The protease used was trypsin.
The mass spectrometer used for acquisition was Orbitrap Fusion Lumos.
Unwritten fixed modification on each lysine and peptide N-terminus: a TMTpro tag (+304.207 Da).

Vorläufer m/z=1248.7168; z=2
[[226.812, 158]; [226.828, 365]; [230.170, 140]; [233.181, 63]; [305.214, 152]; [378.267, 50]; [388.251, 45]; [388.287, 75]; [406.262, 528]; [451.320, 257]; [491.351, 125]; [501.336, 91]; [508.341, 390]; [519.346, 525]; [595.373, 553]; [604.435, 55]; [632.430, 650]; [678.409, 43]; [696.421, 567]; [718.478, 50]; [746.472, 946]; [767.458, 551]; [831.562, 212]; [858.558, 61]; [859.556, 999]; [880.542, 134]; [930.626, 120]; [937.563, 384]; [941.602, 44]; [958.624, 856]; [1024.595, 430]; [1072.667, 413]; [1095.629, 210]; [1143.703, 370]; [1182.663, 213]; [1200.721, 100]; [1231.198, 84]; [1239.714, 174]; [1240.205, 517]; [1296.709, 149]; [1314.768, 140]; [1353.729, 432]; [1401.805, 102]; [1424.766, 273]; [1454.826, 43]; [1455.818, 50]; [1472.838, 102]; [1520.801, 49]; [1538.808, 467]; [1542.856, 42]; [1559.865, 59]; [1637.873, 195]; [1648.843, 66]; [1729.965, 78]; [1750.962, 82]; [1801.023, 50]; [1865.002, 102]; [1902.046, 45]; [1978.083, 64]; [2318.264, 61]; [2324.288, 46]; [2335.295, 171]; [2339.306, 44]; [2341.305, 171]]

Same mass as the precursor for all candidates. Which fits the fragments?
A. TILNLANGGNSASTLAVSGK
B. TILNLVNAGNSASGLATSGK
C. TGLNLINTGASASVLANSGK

TILNLVNAGNSASGLATSGK (B).

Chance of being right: 99%
Peak annotations: 451.320 is y1, 508.341 is y2, 595.373 is y3, 696.421 is y4, 767.458 is y5, 880.542 is y6, 937.563 is y7, 1024.595 is y8, 1095.629 is y9, 1182.663 is y10, 1296.709 is y11, 1353.729 is y12, 1424.766 is y13, 1538.808 is y14, 1637.873 is y15, 1750.962 is y16, 1865.002 is y17, 1978.083 is y18, 406.262 is b1, 519.346 is b2, 632.430 is b3, 746.472 is b4, 859.556 is b5, 958.624 is b6, 1072.667 is b7, 1143.703 is b8, 1200.721 is b9, 1314.768 is b10, 1401.805 is b11, 1472.838 is b12, 1559.865 is b13, 1729.965 is b15, 1801.023 is b16, 1902.046 is b17, 678.409 is y4-H2O, 1520.801 is y14-H2O, 501.336 is b2-H2O, 941.602 is b6-NH3, 1454.826 is b12-H2O, 1455.818 is b12-NH3, 1542.856 is b13-NH3, 378.267 is a1, 491.351 is a2, 604.435 is a3, 718.478 is a4, 831.562 is a5, 930.626 is a6, 1239.714 is parent-H2O^2, 1240.205 is parent-NH3^2, 305.214 is whole tag